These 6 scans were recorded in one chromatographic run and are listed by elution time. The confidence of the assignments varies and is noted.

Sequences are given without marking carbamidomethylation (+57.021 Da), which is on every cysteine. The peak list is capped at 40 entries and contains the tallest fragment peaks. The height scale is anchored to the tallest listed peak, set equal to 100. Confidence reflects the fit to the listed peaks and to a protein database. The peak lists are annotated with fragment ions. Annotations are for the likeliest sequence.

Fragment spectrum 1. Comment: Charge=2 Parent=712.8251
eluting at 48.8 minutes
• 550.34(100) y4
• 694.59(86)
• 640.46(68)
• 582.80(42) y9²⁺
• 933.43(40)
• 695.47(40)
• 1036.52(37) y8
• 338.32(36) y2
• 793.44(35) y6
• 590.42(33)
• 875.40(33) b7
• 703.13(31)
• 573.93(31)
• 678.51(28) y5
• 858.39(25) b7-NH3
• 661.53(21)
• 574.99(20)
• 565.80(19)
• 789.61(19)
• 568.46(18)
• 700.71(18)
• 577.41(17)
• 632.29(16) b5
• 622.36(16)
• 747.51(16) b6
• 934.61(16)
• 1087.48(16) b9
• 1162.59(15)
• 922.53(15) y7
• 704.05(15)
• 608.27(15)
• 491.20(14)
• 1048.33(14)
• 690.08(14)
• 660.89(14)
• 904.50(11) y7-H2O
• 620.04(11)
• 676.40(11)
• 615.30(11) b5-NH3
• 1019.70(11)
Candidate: FIQNEDQPDYR
Confidence: 99%
Lower-ranked matches: none
Mods: none | Error: -0.8 ppm | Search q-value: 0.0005

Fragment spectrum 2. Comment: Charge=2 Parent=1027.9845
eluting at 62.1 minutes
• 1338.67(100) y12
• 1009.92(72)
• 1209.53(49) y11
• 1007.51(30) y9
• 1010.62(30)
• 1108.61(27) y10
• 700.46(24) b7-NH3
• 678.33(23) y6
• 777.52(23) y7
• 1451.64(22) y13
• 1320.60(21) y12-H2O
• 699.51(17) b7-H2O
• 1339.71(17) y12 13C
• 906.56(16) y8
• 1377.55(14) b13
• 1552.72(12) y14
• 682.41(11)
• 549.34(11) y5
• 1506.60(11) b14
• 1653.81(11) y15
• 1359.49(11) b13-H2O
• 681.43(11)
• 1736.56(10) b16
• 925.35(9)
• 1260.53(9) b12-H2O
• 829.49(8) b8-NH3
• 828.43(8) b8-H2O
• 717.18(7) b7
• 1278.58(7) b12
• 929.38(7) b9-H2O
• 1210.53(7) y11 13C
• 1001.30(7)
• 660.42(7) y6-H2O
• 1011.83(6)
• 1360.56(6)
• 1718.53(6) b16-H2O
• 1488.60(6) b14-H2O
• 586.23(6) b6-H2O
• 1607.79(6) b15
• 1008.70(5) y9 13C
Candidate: GNTETTIETTTEVETETAK
Confidence: 99%
Lower-ranked matches: none
Mods: none | Error: +0.3 ppm | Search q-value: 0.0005

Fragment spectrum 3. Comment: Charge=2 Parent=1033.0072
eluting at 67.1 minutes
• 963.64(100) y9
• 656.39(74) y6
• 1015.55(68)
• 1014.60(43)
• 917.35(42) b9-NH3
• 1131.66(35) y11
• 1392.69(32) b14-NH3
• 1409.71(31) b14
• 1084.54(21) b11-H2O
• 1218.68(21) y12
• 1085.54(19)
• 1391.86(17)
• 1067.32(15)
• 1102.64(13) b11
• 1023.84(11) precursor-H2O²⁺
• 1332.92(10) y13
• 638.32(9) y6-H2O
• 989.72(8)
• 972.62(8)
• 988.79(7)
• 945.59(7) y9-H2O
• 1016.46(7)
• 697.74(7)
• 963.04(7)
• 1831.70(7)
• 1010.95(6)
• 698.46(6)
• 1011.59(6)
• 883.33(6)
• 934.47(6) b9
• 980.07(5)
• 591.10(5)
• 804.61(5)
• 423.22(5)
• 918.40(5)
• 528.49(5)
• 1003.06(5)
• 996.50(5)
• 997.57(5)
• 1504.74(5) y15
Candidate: QTEDSTANSPAPPLPPLDSK
Confidence: 90%
Lower-ranked matches: none
Mods: none | Error: -0.6 ppm | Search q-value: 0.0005

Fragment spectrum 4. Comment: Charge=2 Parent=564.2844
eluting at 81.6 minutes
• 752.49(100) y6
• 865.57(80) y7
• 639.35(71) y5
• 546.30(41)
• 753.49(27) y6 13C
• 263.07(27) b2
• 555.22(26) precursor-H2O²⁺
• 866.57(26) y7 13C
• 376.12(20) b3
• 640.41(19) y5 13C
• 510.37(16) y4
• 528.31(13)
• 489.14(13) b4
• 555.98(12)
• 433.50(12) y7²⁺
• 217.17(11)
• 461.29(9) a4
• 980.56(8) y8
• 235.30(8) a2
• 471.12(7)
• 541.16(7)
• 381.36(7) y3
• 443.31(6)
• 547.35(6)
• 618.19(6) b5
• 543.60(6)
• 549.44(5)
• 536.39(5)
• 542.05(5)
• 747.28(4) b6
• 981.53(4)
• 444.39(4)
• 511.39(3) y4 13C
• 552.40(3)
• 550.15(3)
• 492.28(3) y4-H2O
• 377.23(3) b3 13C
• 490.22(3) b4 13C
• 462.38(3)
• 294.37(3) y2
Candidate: FDIIEESFK
Confidence: 99%
Lower-ranked matches: none
Mods: none | Error: -0.3 ppm | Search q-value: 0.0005

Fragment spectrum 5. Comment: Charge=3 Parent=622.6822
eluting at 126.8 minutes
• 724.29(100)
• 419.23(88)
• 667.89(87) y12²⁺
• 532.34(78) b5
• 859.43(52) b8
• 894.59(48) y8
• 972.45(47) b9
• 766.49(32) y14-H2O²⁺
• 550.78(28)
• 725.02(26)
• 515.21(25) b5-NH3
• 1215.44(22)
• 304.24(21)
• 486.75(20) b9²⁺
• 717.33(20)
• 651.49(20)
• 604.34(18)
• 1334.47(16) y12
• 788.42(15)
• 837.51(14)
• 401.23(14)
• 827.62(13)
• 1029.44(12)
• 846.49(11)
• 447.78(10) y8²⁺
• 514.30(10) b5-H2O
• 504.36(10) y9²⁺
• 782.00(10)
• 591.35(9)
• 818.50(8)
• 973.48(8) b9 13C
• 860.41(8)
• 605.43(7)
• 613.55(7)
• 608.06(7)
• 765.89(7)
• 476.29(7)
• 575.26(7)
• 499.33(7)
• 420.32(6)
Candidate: TSKSKVVELLTNGTNFK
Confidence: 90%
Lower-ranked matches: none
Mods: none | Error: -0.6 ppm | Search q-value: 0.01

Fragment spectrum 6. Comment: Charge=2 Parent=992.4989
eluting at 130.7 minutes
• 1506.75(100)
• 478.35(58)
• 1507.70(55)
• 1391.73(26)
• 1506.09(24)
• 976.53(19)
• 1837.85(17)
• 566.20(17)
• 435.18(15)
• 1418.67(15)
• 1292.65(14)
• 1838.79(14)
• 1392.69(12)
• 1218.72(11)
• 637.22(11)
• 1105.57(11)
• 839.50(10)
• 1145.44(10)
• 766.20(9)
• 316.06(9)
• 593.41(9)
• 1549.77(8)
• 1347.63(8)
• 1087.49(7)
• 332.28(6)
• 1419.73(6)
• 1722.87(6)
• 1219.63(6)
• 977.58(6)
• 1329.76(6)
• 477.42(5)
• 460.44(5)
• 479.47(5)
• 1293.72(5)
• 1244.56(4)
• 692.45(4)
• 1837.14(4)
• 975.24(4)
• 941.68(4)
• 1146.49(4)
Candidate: none found

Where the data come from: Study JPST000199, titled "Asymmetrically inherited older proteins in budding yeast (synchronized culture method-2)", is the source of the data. The analysed material came from Saccharomyces cerevisiae. Digestion was done with trypsin. MS used: LTQ Orbitrap. Expect fragment mass errors of up to 0.5 m/z.